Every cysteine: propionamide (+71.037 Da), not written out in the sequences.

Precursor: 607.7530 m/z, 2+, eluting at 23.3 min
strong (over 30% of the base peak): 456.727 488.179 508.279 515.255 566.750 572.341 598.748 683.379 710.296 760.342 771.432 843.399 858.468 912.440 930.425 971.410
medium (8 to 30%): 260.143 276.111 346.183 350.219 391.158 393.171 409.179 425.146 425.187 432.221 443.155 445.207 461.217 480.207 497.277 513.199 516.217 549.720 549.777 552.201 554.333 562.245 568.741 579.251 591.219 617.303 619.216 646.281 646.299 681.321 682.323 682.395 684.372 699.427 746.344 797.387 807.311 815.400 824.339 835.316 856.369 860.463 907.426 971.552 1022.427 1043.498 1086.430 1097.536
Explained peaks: 432.221 [y3] | 579.251 [y4] | 710.296 [y5] | 824.339 [y6] | 971.410 [y7] | 1086.430 [y8] | 391.158 [b3] | 515.255 [y4-CH4SO] | 646.299 [y5-CH4SO] | 760.342 [y6-CH4SO] | 807.311 [y6-NH3] | 488.179 [b4-NH3] | 619.216 [b5-NH3] | 598.748 [precursor-H2O++]
Peptide: QDFNMM(ox)EQR
Confidence: almost certain, 99%
PTMs: oxidation on M6
Molecular formula: C48H75N15O18S2
Calculated monoisotopic mass: 1213.4856 Da
Organism: Homo sapiens
Order taken from the database: E7-R9

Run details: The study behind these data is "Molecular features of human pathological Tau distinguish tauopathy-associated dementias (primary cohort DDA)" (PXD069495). This one is from Homo sapiens. The peptides result from digestion with trypsin. Tandem mass spectra were obtained on timsTOF Pro.